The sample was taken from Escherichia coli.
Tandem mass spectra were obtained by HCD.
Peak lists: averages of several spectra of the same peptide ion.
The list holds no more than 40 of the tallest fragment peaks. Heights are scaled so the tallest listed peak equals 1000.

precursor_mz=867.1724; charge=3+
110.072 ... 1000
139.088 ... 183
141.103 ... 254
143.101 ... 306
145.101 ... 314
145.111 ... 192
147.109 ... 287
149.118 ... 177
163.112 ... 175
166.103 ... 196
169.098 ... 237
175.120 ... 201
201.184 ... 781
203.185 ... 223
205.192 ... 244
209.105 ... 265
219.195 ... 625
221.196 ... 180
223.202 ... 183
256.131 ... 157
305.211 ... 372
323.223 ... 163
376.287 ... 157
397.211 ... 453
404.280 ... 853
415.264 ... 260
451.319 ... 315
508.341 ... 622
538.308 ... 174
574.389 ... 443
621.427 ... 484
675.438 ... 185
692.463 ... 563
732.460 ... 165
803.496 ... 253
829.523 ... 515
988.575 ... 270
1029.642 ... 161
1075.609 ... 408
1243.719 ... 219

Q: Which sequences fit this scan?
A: (itraq8)-VAVTGAGQSPALDVTVHAIGK(itraq8) (99%)

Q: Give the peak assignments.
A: [(110.072, "imm(H)"), (141.103, "PA-CO internal"), (169.098, "PA internal"), (209.105, "HA internal"), (256.131, "SPA internal"), (305.211, "tag ion"), (376.287, "a1"), (397.211, "PALD internal"), (404.280, "b1"), (415.264, "y5²⁺"), (451.319, "y1"), (508.341, "y2"), (574.389, "b3"), (621.427, "y3"), (675.438, "b4"), (692.463, "y4"), (732.460, "b5"), (803.496, "b6"), (829.523, "y5"), (988.575, "b8"), (1029.642, "y7"), (1075.609, "b9")]